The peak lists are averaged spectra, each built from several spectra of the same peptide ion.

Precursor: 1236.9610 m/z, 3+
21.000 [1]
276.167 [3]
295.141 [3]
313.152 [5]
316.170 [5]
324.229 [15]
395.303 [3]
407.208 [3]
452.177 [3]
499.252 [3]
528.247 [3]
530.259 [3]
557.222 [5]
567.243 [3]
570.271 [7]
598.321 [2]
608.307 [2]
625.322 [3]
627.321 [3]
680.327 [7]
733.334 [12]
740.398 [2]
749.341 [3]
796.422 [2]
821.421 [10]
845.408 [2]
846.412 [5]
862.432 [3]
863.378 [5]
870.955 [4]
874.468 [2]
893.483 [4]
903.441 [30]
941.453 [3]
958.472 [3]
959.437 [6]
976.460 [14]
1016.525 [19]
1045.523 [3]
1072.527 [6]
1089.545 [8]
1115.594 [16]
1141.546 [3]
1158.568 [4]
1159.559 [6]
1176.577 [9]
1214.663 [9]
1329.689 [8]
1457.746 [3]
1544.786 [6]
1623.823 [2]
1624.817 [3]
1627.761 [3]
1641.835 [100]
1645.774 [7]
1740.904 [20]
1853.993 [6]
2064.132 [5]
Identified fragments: 276.167 = y(2), 407.208 = y(3), 570.271 = y(4), 733.334 = y(5), 846.412 = y(6), 903.441 = y(7), 1016.525 = y(8), 1115.594 = y(9), 1214.663 = y(10), 1329.689 = y(11), 1457.746 = y(12), 1544.786 = y(13), 1641.835 = y(14), 821.421 = y(14)++, 1740.904 = y(15), 870.955 = y(15)++, 1853.993 = y(16), 2064.132 = y(18), 316.170 = b(3), 863.378 = b(8), 976.460 = b(9), 1089.545 = b(10), 1176.577 = b(11), 1623.823 = y(14)-H2O, 1624.817 = y(14)-NH3, 959.437 = b(9)-NH3, 1072.527 = b(10)-NH3, 1158.568 = b(11)-H2O, 1159.559 = b(11)-NH3, 1627.761 = b(16)-H2O, 295.141 = internal PSQ-H2O, 313.152 = internal PSQ, 324.229 = internal PII, 567.243 = internal PAN(deam)GEP
Potential peptides:
1. ALMMSTNNILSPAN(deam)GEPIIVPSQDVVLGLYYMTR	99%
Calculated mass: 3707.8613 Da
Protein match: DNA-directed RNA polymerase subunit beta' (rpoC, P0A8T7)
Protein positions: 482-515
Protein's organism: Escherichia coli
Order not shown by the fragments: A1-M3, M4-N8, P12-E16, P17-I18, T33-R34

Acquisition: The sample is from Escherichia coli. MS2 fragmentation method: HCD.